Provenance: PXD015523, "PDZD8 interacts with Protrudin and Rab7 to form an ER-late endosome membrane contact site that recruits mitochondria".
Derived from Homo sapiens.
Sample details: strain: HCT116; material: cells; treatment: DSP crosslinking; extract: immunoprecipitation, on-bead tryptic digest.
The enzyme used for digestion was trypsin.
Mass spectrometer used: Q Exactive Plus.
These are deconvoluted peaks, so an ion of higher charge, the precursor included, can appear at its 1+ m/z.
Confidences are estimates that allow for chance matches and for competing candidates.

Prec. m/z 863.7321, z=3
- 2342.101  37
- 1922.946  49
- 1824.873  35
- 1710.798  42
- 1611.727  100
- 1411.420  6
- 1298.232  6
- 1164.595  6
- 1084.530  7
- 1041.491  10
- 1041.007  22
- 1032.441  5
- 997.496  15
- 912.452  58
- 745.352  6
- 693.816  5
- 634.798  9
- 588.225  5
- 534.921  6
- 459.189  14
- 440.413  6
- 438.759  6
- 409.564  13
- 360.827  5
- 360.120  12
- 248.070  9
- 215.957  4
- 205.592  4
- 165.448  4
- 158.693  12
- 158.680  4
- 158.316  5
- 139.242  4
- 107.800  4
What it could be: {"SC[Carbamidomethyl]SSSSAVIVPQPEDPDRANTSER": "90%"}
Formula: C103H169N33O43S | Monoisotopic mass: 2588.1773 Da | Error: -1.1 ppm | Share of listed intensity explained: 64% | Bond coverage: 9 of 23 | From protein: E3 ubiquitin-protein ligase TRIP12 (TRIP12, Q14669) | Species: Homo sapiens
Fragment assignments: 248.070 -> b2, 693.816 -> y12++, 912.452 -> y16++, 997.496 -> y18++, 1041.007 -> y19++, 1084.530 -> y20++, 1611.727 -> y14, 1710.798 -> y15, 1922.946 -> y17, 2342.101 -> y22